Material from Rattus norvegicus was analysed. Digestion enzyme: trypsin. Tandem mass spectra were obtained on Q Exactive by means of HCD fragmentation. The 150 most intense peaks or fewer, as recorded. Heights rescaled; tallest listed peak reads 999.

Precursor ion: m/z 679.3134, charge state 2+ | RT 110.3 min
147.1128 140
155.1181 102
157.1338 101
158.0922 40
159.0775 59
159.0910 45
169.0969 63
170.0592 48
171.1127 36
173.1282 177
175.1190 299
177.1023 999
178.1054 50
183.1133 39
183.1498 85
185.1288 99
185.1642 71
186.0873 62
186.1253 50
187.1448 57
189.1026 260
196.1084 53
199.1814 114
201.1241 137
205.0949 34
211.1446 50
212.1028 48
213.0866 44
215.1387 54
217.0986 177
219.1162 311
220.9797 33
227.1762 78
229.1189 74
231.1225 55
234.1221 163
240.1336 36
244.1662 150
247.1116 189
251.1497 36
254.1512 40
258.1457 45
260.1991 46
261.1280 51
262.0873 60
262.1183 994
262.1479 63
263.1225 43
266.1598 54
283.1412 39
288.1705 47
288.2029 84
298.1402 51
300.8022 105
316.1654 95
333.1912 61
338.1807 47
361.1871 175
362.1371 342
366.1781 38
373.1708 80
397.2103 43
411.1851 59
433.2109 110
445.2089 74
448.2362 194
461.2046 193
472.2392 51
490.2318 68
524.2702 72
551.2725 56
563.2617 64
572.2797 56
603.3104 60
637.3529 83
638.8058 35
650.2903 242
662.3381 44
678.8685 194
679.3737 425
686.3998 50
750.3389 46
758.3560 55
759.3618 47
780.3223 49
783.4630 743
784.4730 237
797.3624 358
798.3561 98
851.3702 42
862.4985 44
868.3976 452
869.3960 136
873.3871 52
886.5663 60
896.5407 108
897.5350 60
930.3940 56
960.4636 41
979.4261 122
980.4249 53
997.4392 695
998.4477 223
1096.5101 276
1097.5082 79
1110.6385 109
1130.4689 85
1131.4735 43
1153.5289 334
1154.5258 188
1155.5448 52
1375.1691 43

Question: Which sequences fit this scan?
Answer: [Carbamidomethyl]-FGVEAFSDC[Carbamidomethyl]LR [90%]

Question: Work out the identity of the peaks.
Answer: 158.0922 is y1-17 | 175.1190 is y1 | 177.1023 is a1 | 178.1054 is a1 isotope | 201.1241 is int(VE-28) | 205.0949 is b1 | 229.1189 is int(VE) | 234.1221 is a2 | 262.1183 is b2 | 263.1225 is b2 isotope | 288.2029 is y2 | 333.1912 is a3 | 361.1871 is b3 | 448.2362 is y3 | 490.2318 is b4 | 563.2617 is y4 | 650.2903 is y5 | 797.3624 is y6 | 851.3702 is y7-17 | 868.3976 is y7 | 869.3960 is y7 isotope | 979.4261 is y8-18 | 980.4249 is y8-18 isotope | 997.4392 is y8 | 998.4477 is y8 isotope | 1096.5101 is y9 | 1097.5082 is y9 isotope | 1153.5289 is y10 | 1154.5258 is y10 isotope